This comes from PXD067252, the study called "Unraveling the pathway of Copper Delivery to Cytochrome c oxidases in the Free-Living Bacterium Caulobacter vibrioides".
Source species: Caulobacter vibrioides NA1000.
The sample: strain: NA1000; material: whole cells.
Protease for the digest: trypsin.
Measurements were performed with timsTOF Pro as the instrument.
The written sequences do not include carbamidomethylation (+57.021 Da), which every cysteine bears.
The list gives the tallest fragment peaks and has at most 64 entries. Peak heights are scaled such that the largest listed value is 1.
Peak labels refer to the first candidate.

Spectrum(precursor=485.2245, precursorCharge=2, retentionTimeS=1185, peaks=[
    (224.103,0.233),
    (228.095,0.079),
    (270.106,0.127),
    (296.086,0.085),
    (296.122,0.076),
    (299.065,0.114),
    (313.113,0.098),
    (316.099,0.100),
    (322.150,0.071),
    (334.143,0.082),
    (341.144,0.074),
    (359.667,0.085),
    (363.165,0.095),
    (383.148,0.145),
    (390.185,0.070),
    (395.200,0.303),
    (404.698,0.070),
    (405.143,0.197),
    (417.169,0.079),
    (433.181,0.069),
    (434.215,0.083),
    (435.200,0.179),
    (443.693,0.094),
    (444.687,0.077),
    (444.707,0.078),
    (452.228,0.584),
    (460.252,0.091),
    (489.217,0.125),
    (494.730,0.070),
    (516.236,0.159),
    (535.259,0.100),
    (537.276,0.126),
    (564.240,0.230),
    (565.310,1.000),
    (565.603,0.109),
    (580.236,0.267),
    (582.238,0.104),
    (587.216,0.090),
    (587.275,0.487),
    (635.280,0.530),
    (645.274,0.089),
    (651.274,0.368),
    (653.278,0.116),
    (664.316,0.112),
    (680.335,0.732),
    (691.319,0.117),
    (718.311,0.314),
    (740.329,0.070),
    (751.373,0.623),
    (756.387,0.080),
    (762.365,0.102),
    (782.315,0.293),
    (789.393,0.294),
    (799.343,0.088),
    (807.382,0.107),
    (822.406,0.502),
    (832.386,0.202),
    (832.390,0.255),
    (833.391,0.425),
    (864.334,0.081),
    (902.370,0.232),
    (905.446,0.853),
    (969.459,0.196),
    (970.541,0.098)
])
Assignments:
y5 565.310
y6 680.335
y7 751.373
y4 452.228
y8 822.406
y3 395.200
b4 405.143
y4-NH3 435.200
y4-H2O 434.215
b4-CH4SO 341.144
Ranking:
1. M[Oxidation]AADLGYGR 0.99
Monoisotopic mass: 968.4386 Da
Precursor mass error: -4.2 ppm
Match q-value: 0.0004
From protein: Universal stress protein family (CCNA_01519, A0A0H3C898)
Position in protein: 80-88
Protein's organism: Caulobacter vibrioides
Precursor neutral mass: 968.434 Da